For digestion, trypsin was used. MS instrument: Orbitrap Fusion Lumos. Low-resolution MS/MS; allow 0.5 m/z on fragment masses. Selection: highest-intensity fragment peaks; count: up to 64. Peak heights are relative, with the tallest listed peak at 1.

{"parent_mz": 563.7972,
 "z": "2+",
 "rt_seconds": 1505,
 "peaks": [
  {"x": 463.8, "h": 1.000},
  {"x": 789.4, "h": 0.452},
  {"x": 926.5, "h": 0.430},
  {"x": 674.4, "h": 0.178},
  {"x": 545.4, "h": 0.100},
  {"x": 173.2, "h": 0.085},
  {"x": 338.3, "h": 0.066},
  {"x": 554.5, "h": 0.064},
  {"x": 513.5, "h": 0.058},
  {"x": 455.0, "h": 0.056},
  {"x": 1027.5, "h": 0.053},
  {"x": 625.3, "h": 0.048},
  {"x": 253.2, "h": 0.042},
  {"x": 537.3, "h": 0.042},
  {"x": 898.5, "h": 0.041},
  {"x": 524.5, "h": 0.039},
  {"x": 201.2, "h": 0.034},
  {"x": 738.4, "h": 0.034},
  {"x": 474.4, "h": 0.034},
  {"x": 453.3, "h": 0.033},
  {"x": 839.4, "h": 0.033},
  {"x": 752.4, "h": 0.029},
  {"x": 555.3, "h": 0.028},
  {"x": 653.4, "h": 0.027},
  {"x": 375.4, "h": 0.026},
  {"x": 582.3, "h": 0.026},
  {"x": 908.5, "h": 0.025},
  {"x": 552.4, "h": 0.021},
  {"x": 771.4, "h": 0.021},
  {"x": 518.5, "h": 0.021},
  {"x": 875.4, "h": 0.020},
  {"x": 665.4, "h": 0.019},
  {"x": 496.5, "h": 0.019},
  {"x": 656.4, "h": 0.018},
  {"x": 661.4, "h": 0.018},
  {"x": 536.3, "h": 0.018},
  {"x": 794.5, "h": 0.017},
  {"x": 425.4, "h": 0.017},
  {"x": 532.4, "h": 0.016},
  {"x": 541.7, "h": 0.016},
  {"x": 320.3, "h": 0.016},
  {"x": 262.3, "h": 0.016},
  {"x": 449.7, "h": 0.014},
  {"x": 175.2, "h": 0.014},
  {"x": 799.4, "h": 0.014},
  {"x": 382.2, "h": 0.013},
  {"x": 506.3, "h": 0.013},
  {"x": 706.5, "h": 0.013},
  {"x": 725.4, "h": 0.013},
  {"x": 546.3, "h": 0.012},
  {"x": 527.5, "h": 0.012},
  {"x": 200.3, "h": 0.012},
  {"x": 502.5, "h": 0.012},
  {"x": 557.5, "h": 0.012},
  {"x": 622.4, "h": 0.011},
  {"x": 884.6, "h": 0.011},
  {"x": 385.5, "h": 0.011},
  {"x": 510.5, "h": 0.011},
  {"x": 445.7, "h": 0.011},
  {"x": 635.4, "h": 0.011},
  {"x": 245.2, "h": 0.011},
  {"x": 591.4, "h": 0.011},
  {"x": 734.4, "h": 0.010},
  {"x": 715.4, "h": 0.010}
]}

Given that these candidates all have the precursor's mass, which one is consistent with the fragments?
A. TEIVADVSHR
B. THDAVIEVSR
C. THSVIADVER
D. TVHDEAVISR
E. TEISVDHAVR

D

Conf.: 99%
Annotated peaks: a2 = 173.2; b2 = 201.2; b3 = 338.3; y3 = 375.4; b4 = 453.3; y8^2 = 463.8; y4 = 474.4; y9^2 = 513.5; y5 = 545.4; y5 13C = 546.3; b5 = 582.3; a6 = 625.3; b6 = 653.4; y6 = 674.4; b7 = 752.4; y7-H2O = 771.4; y7 = 789.4; y8-H2O = 908.5; y8 = 926.5